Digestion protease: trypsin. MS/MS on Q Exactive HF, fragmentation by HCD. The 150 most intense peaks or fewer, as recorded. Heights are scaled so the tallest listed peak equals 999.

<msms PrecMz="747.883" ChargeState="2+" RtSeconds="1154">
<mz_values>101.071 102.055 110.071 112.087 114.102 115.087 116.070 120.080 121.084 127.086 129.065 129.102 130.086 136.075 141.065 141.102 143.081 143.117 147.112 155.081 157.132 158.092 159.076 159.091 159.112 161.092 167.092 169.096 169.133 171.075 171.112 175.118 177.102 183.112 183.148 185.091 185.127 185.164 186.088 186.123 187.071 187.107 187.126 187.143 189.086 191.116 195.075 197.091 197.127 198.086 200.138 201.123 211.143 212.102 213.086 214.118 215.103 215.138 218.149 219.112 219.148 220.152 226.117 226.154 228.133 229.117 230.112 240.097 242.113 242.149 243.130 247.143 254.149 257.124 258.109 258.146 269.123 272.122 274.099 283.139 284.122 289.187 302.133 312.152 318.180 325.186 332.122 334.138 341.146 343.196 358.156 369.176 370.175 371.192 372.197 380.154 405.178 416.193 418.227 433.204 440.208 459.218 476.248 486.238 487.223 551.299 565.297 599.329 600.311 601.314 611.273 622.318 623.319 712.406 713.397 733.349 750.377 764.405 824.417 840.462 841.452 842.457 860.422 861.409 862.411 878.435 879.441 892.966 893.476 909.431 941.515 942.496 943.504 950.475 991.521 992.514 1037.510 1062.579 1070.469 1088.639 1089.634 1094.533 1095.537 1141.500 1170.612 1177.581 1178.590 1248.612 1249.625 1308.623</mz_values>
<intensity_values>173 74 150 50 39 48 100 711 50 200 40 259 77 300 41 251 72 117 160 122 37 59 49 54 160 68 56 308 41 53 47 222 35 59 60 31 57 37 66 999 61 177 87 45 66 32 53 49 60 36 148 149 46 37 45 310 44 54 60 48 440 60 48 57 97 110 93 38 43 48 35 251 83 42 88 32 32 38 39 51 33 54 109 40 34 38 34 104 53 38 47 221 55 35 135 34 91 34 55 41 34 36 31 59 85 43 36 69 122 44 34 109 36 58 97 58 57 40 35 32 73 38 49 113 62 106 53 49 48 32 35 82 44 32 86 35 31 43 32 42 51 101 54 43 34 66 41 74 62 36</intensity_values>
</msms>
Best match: VFADAIQQGFEAAK
Reliability: 99%
Mods: none | Elemental formula: C68H103N17O21 | Cleavages seen: 12 of 13 | Measured neutral mass: 1493.751 Da | Order taken from the database: V1-F2
Fragment ions:
- imm F, 120.080
- a2, 219.148
- y1-H2O, 129.102
- b2, 247.143
- imm Q, 101.071
- y1, 147.112
- y2-NH3, 201.123
- y2-H2O, 200.138
- y8-NH3, 861.409
- y6, 622.318
- y8, 878.435
- int FAD, 334.138
- int FADA, 405.178
- int ADA, 258.109
- y9, 991.521
- y1-NH3, 130.086
- imm E, 102.055
- y12, 1248.612
- y11, 1177.581
- y12 isotope, 1249.625
- y8-NH3 isotope, 862.411
- y2, 218.149
- a2 isotope, 220.152
- b5-H2O, 486.238
- y7-NH3, 733.349
- y7, 750.377
- y4, 418.227
- y3, 289.187
- y8 isotope, 879.441
- imm F isotope, 121.084
- y8-H2O, 860.422
- y11 isotope, 1178.590
- b4, 433.204
- int EAA, 272.122
- y6 isotope, 623.319
- y5, 565.297
- int ADAI, 371.192
- b3, 318.180